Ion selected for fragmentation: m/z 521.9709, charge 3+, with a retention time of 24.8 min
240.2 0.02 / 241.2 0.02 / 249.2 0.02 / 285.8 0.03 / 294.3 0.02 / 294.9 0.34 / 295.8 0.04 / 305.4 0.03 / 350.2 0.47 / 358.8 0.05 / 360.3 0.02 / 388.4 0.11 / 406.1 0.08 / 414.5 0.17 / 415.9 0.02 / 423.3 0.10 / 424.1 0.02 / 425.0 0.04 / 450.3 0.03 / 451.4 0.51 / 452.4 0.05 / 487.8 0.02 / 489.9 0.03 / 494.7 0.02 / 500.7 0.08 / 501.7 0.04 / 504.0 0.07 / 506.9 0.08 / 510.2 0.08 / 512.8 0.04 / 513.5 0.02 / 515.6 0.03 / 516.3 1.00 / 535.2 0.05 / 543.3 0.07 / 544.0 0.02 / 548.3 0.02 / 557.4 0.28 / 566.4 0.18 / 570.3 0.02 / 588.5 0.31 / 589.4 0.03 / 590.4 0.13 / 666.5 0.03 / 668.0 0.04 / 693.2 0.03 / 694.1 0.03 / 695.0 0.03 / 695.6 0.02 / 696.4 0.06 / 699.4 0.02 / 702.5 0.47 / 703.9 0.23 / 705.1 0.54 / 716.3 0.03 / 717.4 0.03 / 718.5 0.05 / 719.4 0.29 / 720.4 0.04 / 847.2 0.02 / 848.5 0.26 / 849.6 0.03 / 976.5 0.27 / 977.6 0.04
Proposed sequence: (tmtpro)-TLAEEQHK(tmtpro) [0.99]
Modified residues: a TMTpro tag on the N-terminus and a TMTpro tag on K8; Calculated monoisotopic mass: 1562.8914 Da; Intensity explained: 53%; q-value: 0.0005; From protein: Periplakin (PPL, O60437); Location: 956-963; Taxon: Homo sapiens; Neutral mass: 1562.891 Da; Residues the ladder does not order: T1-A3
Identified fragments:
294.9 y2++
360.3 b4++
414.5 y4-H2O++
423.3 y4++
451.4 y1
452.4 y1 isotope
516.3 parent-H2O+++
557.4 b7++
588.5 y2
589.4 y2 isotope
590.4 b3
719.4 b4
720.4 b4 isotope
848.5 b5
849.6 b5 isotope
976.5 b6
977.6 b6 isotope

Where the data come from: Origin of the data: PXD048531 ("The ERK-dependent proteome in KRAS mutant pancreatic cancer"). Organism(s): Homo sapiens. Recorded for this sample: material: cultured cells; health: pancreatic ductal adenocarcinoma (KRAS mutant); extract: total peptides (global proteome); multiplexed conditions: SCH772984 1 uM vs vehicle (DMSO), 1 h and 24 h; fraction: 15. The enzyme used for digestion was trypsin. Acquisition: CID on Orbitrap Fusion Lumos. Fragment tolerance: 0.5 m/z.